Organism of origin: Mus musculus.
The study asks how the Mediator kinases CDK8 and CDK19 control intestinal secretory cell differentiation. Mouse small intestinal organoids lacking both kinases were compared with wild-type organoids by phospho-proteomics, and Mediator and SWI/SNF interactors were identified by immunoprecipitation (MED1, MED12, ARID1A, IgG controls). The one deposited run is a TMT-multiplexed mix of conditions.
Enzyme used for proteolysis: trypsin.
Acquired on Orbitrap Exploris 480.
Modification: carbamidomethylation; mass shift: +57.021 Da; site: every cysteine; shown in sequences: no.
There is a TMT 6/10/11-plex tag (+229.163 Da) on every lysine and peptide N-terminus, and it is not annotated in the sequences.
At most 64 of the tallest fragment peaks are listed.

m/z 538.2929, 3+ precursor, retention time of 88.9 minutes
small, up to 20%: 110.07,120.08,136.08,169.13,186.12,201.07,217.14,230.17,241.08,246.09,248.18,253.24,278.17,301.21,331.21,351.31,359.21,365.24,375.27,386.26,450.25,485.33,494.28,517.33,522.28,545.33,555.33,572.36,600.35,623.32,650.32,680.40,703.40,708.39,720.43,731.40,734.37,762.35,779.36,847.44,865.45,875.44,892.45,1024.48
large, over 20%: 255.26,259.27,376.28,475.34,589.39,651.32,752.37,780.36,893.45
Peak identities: 376.28: y_1 | 475.34: y_2 | 589.39: y_3 | 720.43: y_4 | 359.21: b_1 | 522.28: b_2 | 651.32: b_3 | 780.36: b_4 | 893.45: b_5 | 1024.48: b_6 | 572.36: y_3-NH3 | 703.40: y_4-NH3 | 762.35: b_4-H2O | 875.44: b_5-H2O | 331.21: a_1 | 494.28: a_2 | 623.32: a_3 | 752.37: a_4 | 865.45: a_5 | 246.09: MN internal | 136.08: imm Y | 230.17: intact tag
Proposed peptides:
* EYQ(+0.98)ELMNVK [99%]
Modified residues: deamidation on Q3; Calculated monoisotopic mass: 1611.8584 Da; Precursor mass error: -0.9 ppm; Cleavages seen: 8 of 8; Observed mass: 1611.857 Da; Order taken from the database: none